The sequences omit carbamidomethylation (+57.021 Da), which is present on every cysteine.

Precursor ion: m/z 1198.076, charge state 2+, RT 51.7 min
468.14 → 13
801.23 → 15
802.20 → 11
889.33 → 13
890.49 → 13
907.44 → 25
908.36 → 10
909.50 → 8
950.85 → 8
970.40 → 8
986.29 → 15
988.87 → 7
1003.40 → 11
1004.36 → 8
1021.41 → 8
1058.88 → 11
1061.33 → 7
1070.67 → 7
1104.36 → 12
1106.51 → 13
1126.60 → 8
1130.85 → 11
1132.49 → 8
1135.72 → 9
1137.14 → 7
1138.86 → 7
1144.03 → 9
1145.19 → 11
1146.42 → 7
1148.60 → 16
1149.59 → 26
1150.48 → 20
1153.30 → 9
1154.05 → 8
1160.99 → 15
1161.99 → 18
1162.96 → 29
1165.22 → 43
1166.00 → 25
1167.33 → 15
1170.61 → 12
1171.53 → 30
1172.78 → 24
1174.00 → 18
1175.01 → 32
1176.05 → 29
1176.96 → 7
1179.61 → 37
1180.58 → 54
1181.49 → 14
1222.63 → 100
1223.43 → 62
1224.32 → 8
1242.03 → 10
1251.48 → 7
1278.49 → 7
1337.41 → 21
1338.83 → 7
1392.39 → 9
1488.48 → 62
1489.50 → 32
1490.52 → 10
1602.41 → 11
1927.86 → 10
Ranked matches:
* GKAPIAQQLPGESDSDFADFSSK	90%
Mods: none
Calculated monoisotopic mass: 2394.1339 Da
Bond coverage: 5 of 22
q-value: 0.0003
Order taken from the database: G1-P4, I5-L9, P10-D14, S15-D16, F17-D19, F20-K23
Assignments: 1488.48 (y14) | 1489.50 (y14 iso1) | 907.44 (b9) | 986.29 (y9-NH3 or b10-H2O) | 801.23 (y7) | 468.14 (y4) | 890.49 (b9-NH3) | 889.33 (b9-H2O) | 1003.40 (y9) | 1927.86 (b19) | 908.36 (b9 iso1) | 1392.39 (b14) | 1021.41 (y19²⁺)

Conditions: Enzymatic digestion was performed using trypsin. Fragmentation was carried out by CID. Fragments were measured at unit resolution, so match them within 0.5 m/z.